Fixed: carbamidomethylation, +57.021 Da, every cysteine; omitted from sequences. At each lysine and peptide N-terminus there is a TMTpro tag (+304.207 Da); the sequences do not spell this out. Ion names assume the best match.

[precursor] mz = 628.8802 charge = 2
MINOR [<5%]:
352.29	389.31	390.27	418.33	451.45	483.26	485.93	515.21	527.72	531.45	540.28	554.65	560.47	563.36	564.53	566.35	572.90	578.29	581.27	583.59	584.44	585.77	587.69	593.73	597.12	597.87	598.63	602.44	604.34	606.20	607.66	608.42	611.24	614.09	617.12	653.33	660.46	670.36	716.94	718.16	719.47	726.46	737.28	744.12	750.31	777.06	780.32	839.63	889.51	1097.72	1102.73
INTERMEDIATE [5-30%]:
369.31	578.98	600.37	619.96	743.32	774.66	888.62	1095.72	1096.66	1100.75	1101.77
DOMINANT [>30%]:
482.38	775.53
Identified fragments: y3-NH3 352.29, y3 369.31, a1 390.27, b1 418.33, y4 482.38, y4 isotope 483.26, b2 531.45, precursor-H2O(2+) 619.96, b3 660.46, b4 775.53, y7 839.63, b5 888.62, b5 isotope 889.51
Match: LLEDLPPR
Est. probability: 98%
Other candidates: none
Modified residues: only the fixed ones
Mass error: -0.2 ppm
Matched intensity: 64%
Bonds covered: 5 of 7

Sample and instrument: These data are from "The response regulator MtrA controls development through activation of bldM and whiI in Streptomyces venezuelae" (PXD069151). The sample under study is from Streptomyces venezuelae. The study asks how the response regulator MtrA controls development in Streptomyces venezuelae, whose deletion mutant is bald on R2YE but sporulates on MYM agar. Wild-type and mtrA deletion strains were grown on MYM or R2YE (without glucose) agar and compared by TMT-multiplexed proteomics. Conditions of this sample: strain: NRRL B-65442; material: mycelium from agar colonies; time: 5 days; mixed channels: wild type and mtrA deletion, each on MYM agar and R2YE agar; genome: NZ_CP018074.1. Digestion enzyme: trypsin. MS instrument: Orbitrap Eclipse | fragmentation: CID. The fragment scans are low resolution (about ±0.5 m/z).